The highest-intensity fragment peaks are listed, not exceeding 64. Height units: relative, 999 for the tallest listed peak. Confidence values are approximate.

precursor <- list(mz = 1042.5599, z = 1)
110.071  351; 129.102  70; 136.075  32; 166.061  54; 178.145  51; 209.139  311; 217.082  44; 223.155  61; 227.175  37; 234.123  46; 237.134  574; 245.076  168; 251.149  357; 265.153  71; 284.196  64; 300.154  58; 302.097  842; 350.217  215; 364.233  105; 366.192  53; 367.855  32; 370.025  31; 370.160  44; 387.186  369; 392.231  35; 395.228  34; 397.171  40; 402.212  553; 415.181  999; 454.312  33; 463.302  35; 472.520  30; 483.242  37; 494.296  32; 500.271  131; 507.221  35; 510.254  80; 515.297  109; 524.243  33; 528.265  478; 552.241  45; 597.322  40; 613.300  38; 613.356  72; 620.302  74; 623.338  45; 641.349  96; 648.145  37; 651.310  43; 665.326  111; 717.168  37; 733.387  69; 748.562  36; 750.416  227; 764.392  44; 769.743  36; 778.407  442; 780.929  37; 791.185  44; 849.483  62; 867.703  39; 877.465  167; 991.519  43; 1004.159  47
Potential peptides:
- DEGLIIHVF | very strong, 99%
Mods: none | Formula: C49H75N11O14 | Share of listed intensity explained: 80% | Bonds covered: 6 of 8 | Source protein: Protein kinase C zeta type (PRKCZ, Q05513) | Order taken from the database: D1-E2, V8-F9
Fragment matches:
110.071  351 = imm(H); 129.102  70 = ?; 136.075  32 = ?; 166.061  54 = ?; 178.145  51 = ?; 209.139  311 = HV-CO internal; 217.082  44 = a2; 223.155  61 = IH-CO internal; 227.175  37 = LI internal; 234.123  46 = ?; 237.134  574 = HV internal; 245.076  168 = b2; 251.149  357 = IH internal; 265.153  71 = y2; 284.196  64 = GLI internal; 300.154  58 = EGL internal; 302.097  842 = b3; 350.217  215 = IHV internal; 364.233  105 = IIH internal; 366.192  53 = ?; 367.855  32 = ?; 370.025  31 = ?; 370.160  44 = ?; 387.186  369 = a4; 392.231  35 = ?; 395.228  34 = ?; 397.171  40 = b4-H2O; 402.212  553 = y3; 415.181  999 = b4; 454.312  33 = ?; 463.302  35 = IIHV internal; 472.520  30 = ?; 483.242  37 = ?; 494.296  32 = ?; 500.271  131 = a5; 507.221  35 = ?; 510.254  80 = b5-H2O; 515.297  109 = y4; 524.243  33 = ?; 528.265  478 = b5; 552.241  45 = ?; 597.322  40 = ?; 613.300  38 = ?; 613.356  72 = a6; 620.302  74 = ?; 623.338  45 = b6-H2O; 641.349  96 = b6; 648.145  37 = ?; 651.310  43 = ?; 665.326  111 = ?; 717.168  37 = ?; 733.387  69 = ?; 748.562  36 = ?; 750.416  227 = a7; 764.392  44 = ?; 769.743  36 = ?; 778.407  442 = b7; 780.929  37 = ?; 791.185  44 = ?; 849.483  62 = ?; 867.703  39 = ?; 877.465  167 = ?; 991.519  43 = ?; 1004.159  47 = ?

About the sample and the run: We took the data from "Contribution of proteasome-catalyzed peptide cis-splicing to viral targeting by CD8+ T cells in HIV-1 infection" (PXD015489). The sample comes from Homo sapiens. Sample conditions: strain: C8166; material: T cell line cells; treatment: uninfected; extract: HLA class I-bound peptides (W6/32 immunoprecipitation). Protease digestion: not performed. What were the spectra measured on? Orbitrap Fusion Lumos.